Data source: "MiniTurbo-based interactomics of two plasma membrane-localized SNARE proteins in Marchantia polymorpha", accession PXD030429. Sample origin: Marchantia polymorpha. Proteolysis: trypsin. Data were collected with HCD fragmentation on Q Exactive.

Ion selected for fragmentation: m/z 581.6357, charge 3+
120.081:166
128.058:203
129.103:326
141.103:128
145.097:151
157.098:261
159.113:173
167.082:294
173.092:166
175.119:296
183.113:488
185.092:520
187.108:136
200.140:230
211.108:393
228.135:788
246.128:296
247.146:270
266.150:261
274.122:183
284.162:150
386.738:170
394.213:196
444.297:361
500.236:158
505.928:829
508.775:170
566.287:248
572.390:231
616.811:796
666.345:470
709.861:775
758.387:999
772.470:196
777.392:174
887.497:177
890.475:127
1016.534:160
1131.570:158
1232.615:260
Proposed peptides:
1. INPSVTDEDAEKGLVR (prob. 99%)
Chemical formula: C73H123N21O28 | Backbone bonds with an ion: 11 of 15 | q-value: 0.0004 | Order taken from the database: I1-N2, A10-E11, G13-V15
Identified fragments:
- y1, 175.119
- y4, 444.297
- y5, 572.390
- y7, 772.470
- y7 2+, 386.738
- y8, 887.497
- y9, 1016.534
- y9 2+, 508.775
- y10, 1131.570
- y10 2+, 566.287
- y11, 1232.615
- y11 2+, 616.811
- y12 2+, 666.345
- y13 2+, 709.861
- y14 2+, 758.387
- y14 3+, 505.928
- b2, 228.135
- b2-NH3, 211.108
- b4-H2O, 394.213
- a2, 200.140
- int. PS-CO, 157.098
- int. SV-CO, 159.113
- int. PS-H2O, 167.082
- int. PS, 185.092
- int. SV, 187.108
- int. PSV-H2O, 266.150
- int. PSV, 284.162
- int. PSVTD, 500.236